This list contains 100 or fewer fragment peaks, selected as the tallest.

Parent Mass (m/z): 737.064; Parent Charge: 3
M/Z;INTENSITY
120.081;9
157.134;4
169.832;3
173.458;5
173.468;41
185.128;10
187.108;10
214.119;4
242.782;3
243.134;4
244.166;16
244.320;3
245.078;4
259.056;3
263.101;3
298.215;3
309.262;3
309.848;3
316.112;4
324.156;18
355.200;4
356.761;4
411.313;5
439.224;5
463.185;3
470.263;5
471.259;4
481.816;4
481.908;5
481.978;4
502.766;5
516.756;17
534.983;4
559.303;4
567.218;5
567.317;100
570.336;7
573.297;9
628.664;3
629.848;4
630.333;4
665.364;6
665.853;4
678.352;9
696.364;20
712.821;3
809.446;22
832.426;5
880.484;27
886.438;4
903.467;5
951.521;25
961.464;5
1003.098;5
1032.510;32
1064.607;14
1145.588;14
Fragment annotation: 120.081: imm. F; 157.134: AI-28 internal; 185.128: AI internal; 187.108: y3^2+; 214.119: NV internal; 243.134: LE internal; 244.166: y2; 245.078: DE internal; 298.215: AIL internal; 324.156: EPP internal; 355.200: y3-18; 463.185: FDEA internal; 470.263: y4; 471.259: b4; 516.756: b9^2+; 567.317: y5; 570.336: b5; 573.297: b10^2+; 629.848: b11^2+; 665.364: b12^2+; 678.352: y6-18; 696.364: y6; 809.446: y7; 832.426: b7; 880.484: y8; 951.521: y9; 961.464: b8; 1032.510: b9; 1064.607: y10; 1145.588: b10
Putative IDs:
  GLK(+58.01)NVFDEAILAALEPPEPK: moderate
Neutral mass: 2208.170 Da

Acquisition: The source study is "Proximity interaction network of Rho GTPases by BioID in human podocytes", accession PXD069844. The sample was obtained from Homo sapiens. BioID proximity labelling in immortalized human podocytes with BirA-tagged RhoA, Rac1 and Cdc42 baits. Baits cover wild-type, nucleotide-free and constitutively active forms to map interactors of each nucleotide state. Sample details: material: immortalized podocytes, streptavidin pulldown; treatment: BioID bait Cdc42; genotype: wild type. Peptides were generated by digestion with trypsin. Data were collected on Orbitrap Fusion.